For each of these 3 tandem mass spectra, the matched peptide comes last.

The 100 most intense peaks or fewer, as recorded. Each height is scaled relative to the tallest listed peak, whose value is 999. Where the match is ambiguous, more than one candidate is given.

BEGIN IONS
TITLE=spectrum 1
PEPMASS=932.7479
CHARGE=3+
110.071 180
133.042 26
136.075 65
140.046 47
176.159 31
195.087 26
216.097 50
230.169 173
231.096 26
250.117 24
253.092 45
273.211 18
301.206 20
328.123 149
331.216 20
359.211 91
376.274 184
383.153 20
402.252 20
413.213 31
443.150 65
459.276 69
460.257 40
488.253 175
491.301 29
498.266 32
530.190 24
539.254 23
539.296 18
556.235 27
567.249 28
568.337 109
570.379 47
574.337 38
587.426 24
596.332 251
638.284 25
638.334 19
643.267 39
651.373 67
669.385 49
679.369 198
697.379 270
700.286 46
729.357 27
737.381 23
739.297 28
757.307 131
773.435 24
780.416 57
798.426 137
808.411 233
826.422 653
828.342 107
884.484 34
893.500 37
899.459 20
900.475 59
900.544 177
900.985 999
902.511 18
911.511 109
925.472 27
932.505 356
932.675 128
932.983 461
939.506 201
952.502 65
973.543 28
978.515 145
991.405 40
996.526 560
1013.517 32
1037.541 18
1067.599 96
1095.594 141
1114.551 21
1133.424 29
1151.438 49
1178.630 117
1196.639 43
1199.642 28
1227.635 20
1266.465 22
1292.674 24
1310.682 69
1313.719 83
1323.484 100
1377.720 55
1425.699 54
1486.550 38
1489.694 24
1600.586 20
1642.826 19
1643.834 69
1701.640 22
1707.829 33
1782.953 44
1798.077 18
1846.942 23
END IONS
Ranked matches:
1) (+229.16)-ATGHTEIGVTNYGDC(+57.02)YAGGSLDHGD - very high
Modifications: a TMT 6/10/11-plex tag on the N-terminus and carbamidomethylation on C15
Precursor mass error: -2.8 ppm
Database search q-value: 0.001
Taxon: Nematostella vectensis
Interpreted peaks: 826.422 is b6; 996.526 is b8; 697.379 is b5; 596.332 is b4; 808.411 is b6-H2O; 939.506 is b7; 679.369 is b5-H2O; 110.071 is immonium H; 230.169 is intact tag; 328.123 is y3; 978.515 is b8-H2O; 1095.594 is b9; 798.426 is a6; 757.307 is y8; 1178.630 is b10-H2O; 568.337 is a4; 911.511 is a7; 828.342 is y9; 1323.484 is y13; 1067.599 is a9; 459.276 is b3; 1310.682 is b11; 136.075 is immonium Y; 443.150 is y4; 216.097 is int TN; 669.385 is a5; 1151.438 is y11; 700.286 is y7; 253.092 is int DH; 1196.639 is b10; 991.405 is y10; 643.267 is y6; 1486.550 is y14; 1133.424 is y11-H2O; 739.297 is y8-H2O; 556.235 is y5; 195.087 is int GH; 231.096 is int TE; 133.042 is immonium C(cam); 1292.674 is b11-H2O; 737.381 is b12++; 1266.465 is y12; 1701.640 is y16; 301.206 is b1; 402.252 is b2; 1600.586 is y15; 273.211 is a1; 539.296 is b9-H2O++

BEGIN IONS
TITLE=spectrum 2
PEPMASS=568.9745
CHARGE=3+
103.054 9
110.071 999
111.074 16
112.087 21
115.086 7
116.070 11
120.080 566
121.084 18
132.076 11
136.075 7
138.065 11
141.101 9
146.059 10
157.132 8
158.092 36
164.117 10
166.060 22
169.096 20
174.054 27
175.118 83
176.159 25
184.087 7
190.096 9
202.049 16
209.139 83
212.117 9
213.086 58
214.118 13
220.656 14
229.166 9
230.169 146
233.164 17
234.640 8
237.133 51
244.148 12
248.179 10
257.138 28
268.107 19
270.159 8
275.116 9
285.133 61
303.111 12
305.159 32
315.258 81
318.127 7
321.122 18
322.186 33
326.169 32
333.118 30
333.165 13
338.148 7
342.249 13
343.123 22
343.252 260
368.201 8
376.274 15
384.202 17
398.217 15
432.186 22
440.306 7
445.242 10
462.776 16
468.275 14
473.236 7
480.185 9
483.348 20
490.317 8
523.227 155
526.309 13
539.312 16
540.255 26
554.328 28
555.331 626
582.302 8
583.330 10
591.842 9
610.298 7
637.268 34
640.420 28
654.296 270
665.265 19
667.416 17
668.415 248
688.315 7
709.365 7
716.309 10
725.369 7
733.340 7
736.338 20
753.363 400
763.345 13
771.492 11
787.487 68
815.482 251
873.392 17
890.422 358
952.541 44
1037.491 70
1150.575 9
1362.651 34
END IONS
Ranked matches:
1) (+229.16)-LPDIFHVNW(+31.99)FR - high
Modifications: a TMT 6/10/11-plex tag on the N-terminus and dioxidation on W9
Precursor mass error: +1.8 ppm
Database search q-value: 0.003
Taxon: Nematostella vectensis
Interpreted peaks: 110.071 is immonium H; 555.331 is b3; 120.080 is immonium F; 753.363 is y5; 890.422 is y6; 654.296 is y4; 343.252 is b1; 815.482 is b5; 668.415 is b4; 523.227 is y3-NH3; 230.169 is intact tag; 209.139 is int HV-CO; 175.118 is y1; 315.258 is a1; 1037.491 is y7; 787.487 is a5; 285.133 is int FH; 213.086 is int PD; 237.133 is int HV; 952.541 is b6; 158.092 is y1-NH3; 637.268 is y4-NH3; 1362.651 is y10; 322.186 is y2; 326.169 is int PDI; 305.159 is y2-NH3; 333.118 is int NW(+31.99); 257.138 is int FH-CO; 640.420 is a4; 540.255 is y3; 432.186 is int VNW(+31.99); 112.087 is immonium R-NH3; 736.338 is y5-NH3; 121.084 is immonium F 13C; 873.392 is y6-NH3; 384.202 is int FHV; 111.074 is immonium H 13C; 398.217 is int IFH; 214.118 is int VN; 526.309 is b7++; 583.330 is b8++; 480.185 is int NW(+31.99)F; 1150.575 is y8; 709.365 is int PDIFHV; 440.306 is b2; 473.236 is int PDIF; 610.298 is int PDIFH

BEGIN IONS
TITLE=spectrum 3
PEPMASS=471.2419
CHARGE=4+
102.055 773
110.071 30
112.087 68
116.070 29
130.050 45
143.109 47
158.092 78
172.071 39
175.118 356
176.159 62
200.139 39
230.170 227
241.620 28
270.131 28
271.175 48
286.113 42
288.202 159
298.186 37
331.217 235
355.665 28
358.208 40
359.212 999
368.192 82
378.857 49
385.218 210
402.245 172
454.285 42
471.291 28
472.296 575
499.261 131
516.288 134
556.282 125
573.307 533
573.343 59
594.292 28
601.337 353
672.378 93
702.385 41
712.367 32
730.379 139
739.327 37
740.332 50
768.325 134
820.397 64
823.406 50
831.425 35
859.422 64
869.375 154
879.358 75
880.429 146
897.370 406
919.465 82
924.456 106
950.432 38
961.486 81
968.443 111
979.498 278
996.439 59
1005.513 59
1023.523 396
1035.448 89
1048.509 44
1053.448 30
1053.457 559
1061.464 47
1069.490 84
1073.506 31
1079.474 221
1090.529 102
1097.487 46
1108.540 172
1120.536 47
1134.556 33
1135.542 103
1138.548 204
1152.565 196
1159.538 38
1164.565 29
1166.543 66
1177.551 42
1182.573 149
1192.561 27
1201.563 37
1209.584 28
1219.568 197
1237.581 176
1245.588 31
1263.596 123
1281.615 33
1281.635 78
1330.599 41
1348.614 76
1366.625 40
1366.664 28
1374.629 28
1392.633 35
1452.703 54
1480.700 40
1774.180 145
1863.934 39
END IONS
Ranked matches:
1) (+229.16)-ELEEEVTLVGNNLR with a calcium ion in place of two protons (+37.947 Da); the site is not settled - high
Taxon: Nematostella vectensis
Interpreted peaks: 359.212 is b1; 102.055 is immonium E; 573.307 is y5; 897.370 is b5; 175.118 is y1; 601.337 is b3; 331.217 is a1; 230.170 is intact tag; 1079.474 is b7-H2O; 385.218 is y3-NH3; 1152.565 is y10; 402.245 is y3; 288.202 is y2; 869.375 is a5; 730.379 is b4; 516.288 is y4; 499.261 is y4-NH3; 556.282 is y5-NH3; 1263.596 is y11-H2O; 968.443 is a6; 1135.542 is y10-NH3; 672.378 is y6; 1069.490 is a7; 158.092 is y1-NH3; 879.358 is b5-H2O; 112.087 is immonium R-NH3; 996.439 is b6; 573.343 is a3; 1452.703 is a11; 271.175 is y2-NH3; 1097.487 is b7; 286.113 is int GNN; 454.285 is b2-H2O; 702.385 is a4; 1480.700 is b11; 172.071 is int GN; 1392.633 is y12-H2O; 1281.615 is y11; 1134.556 is y10-H2O; 712.367 is b4-H2O; 1366.664 is b10; 1192.561 is b8-H2O

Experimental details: The biological source of the sample is Nematostella vectensis. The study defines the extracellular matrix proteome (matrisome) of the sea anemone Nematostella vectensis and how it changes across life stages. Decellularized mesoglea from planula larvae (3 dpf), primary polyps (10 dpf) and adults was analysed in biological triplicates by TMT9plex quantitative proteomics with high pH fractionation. Digestion was done with trypsin. These spectra were measured on Q Exactive.